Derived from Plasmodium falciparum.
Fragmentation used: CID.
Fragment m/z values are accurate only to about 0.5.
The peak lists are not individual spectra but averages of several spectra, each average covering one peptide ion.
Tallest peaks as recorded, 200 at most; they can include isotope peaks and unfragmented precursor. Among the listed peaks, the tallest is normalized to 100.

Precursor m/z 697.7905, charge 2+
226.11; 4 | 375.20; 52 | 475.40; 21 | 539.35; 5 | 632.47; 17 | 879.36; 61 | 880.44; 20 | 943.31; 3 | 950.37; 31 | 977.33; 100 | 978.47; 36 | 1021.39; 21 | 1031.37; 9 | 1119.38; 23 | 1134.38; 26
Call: GFAAAGTS(+79.97)NYNNK
Posterior probability: 60%
Not ruled out: GFAAAGT(+79.97)SNYNNK (prob. 35%)
The doubt is over which residue is modified.
Fragment matches (best match): 375.20 -> y3 | 879.36 -> y8-H3PO4 | 880.44 -> y8-H3PO4 M+1 | 950.37 -> y9-H3PO4 | 977.33 -> y8 | 978.47 -> y8 M+1 | 1021.39 -> y10-H3PO4 | 1031.37 -> y9-NH3 | 1119.38 -> y10 | 1134.38 -> b11